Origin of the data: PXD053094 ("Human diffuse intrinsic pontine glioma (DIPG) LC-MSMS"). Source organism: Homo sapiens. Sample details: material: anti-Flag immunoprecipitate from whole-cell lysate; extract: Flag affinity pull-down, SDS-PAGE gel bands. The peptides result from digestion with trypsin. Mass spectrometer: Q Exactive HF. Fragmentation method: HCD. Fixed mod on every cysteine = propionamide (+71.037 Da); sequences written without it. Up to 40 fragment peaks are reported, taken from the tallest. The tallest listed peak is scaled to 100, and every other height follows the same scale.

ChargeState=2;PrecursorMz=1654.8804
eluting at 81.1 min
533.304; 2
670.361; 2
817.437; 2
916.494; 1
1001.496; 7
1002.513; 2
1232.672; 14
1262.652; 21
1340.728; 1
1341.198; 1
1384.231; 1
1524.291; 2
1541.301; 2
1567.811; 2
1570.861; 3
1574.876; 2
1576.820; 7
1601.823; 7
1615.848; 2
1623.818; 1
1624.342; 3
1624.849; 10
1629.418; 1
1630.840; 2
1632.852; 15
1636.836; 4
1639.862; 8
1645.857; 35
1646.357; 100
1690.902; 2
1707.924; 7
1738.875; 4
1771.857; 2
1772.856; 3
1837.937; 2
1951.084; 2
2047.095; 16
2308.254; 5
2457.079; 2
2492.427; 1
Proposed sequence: LNSVQSSERPLFLVHPIEGSTTVFHSLASR (almost certain)
Modified residues: none | Precursor mass error: +4.5 ppm | Share of listed intensity explained: 77% | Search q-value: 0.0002 | From protein: Fatty acid synthase (FASN, P49327) | Protein's organism: Homo sapiens
Assignments: 533.304 (y5+); 670.361 (y6+); 817.437 (y7+); 916.494 (y8+); 1001.496 (b9+); 1232.672 (y22++); 1262.652 (y12+); 1340.728 (y24++); 1384.231 (y25++); 1524.291 (b28++); 1541.301 (y28++); 1567.811 (b29++); 1570.861 (b14+); 1601.823 (y15+); 1645.857 (parent-H2O++); 1646.357 (parent-NH3++); 1690.902 (b15-NH3+); 1707.924 (b15+); 1738.875 (y16+); 1837.937 (y17+); 2047.095 (b18+); 2308.254 (y21+)